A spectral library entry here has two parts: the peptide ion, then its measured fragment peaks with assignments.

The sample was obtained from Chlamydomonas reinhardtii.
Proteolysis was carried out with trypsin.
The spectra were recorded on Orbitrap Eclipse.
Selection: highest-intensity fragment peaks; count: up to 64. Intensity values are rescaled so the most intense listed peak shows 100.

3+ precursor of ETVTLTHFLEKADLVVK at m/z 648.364
151.935(7)
153.178(8)
155.492(7)
158.578(8)
159.750(7)
171.986(6)
173.091(8)
173.128(11) (y3 2+)
181.515(56)
181.520(22)
181.988(8)
184.398(8)
198.709(10)
201.123(13) (internal TV)
202.893(8)
231.098(11) (b2)
246.181(9) (y2)
254.773(9)
299.039(8)
312.156(10) (b3-H2O)
342.614(9)
372.021(8)
395.194(12)
413.203(9) (b4-H2O)
622.788(15)
636.361(17)
642.363(100) (parent-H2O 3+)
644.399(12) (y6)
672.326(11)
676.857(9)
700.401(37) (y12 2+)
756.943(25) (y13 2+)
807.467(48) (y14 2+)
814.480(9)
822.876(23)
857.001(32) (y15 2+)
887.395(21)
890.517(11)
904.458(10)
926.301(10)
972.110(8)
1014.621(14) (y9)
1140.142(11)
1146.584(10)
1161.685(10) (y10)
1191.329(12)
1608.867(11)
1725.420(10)
Confidence: 99%